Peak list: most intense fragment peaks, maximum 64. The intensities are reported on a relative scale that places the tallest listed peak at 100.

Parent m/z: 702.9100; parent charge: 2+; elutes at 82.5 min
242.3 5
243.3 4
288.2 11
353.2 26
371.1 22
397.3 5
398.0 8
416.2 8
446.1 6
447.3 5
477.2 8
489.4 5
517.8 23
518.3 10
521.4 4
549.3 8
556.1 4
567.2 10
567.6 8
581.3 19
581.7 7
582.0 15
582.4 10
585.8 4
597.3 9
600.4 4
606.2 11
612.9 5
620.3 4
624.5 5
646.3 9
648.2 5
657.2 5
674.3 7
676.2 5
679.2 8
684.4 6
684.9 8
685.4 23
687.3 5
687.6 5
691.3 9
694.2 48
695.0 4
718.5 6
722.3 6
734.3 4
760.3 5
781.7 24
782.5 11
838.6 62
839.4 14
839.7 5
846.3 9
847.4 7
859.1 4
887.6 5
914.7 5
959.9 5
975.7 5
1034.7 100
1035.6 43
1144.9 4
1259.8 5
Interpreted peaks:
288.2 → y2 +IR
597.3 → y5 +PLV
684.4 → y6 +S
781.7 → y7 +P
838.6 → y8 +G
1034.7 → y10 +PV
517.8 → y10++
582.0 → y11++ +Q
371.1 → b3 +ELQ
567.2 → b5 +PV
624.5 → b6 +G
353.2 → b3-H2O
549.3 → b5-H2O
606.2 → b6-H2O
887.6 → b9-H2O
694.2 → p-H2O++
782.5 → y7 iso1
1035.6 → y10 iso1
Proposed peptide: ELQPVGPSPLVIR
P(correct): 0.99
Alternatives: -
Modified residues: none
Calculated monoisotopic mass: 1403.8136 Da
Intensity explained: 58%
Cleavages seen: 7 of 12
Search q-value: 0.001
Protein: Hydroxyproline O-arabinosyltransferase-like domain-containing protein (AB1Y20_014251, A0AB34IEL6)
Taxon: Prymnesium parvum
Precursor neutral mass: 1403.805 Da
Order not fixed by the main ion series: E1-L2, P4-V5, P9-V11, I12-R13

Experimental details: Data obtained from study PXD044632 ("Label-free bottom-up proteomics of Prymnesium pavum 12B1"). The sample originates from Prymnesium parvum. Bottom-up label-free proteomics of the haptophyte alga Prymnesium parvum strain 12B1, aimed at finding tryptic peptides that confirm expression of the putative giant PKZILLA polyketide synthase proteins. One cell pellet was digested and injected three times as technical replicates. Sample details: strain: 12B1; material: lyophilized cell pellet; extract: tryptic peptides (urea/SDS lysate). Digestion: trypsin. Instrument = Orbitrap Fusion; fragmentation = CID. Expect fragment mass errors of up to 0.5 m/z.